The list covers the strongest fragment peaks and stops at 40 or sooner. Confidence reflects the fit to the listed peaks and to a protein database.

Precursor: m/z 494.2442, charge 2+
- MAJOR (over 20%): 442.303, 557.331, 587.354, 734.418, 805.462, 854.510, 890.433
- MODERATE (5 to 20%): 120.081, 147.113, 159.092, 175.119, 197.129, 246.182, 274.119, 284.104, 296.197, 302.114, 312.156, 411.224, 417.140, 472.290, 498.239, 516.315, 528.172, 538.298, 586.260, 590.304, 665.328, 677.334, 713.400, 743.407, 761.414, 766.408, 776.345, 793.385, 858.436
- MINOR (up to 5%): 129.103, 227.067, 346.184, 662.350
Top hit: (+42.01)-SDWDPVVK (99%)
Formula: C45H66N10O15
Calculated monoisotopic mass: 986.4709 Da
Matched intensity: 47%
Bond coverage: 6 of 7
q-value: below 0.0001
Precursor neutral mass: 986.474 Da
Order not shown by the fragments: P5-V6
Ion assignments: 442.30 y4+; 557.33 y5+; 246.18 y2+; 743.41 y6+; 159.09 imm. W; 312.16 internal DPV; 858.44 y7+; 296.20 internal PVV; 528.17 b4-H2O+; 498.24 internal WDPV; 417.14 internal DWD; 411.22 internal DPVV; 147.11 y1+; 227.07 b2-H2O+; 129.10 y1-H2O+

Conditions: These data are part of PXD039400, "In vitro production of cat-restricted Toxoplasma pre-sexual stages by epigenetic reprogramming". Species listed for the study: Homo sapiens and Toxoplasma gondii RH. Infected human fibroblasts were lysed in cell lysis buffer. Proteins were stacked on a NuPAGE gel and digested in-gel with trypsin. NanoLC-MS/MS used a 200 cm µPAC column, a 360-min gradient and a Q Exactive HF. The sample: strain: RH AP2XII-1 mAID / AP2XI-2 mAID; material: infected human foreskin fibroblast cells; genotype: AP2XII-1 and AP2XI-2 conditional double knockdown (auxin-inducible degron); treatment: indole-3-acetic acid (AP2 depletion); time: 48 h; medium: DMEM with 10% fetal bovine serum. Digest: trypsin. Measured on Q Exactive HF.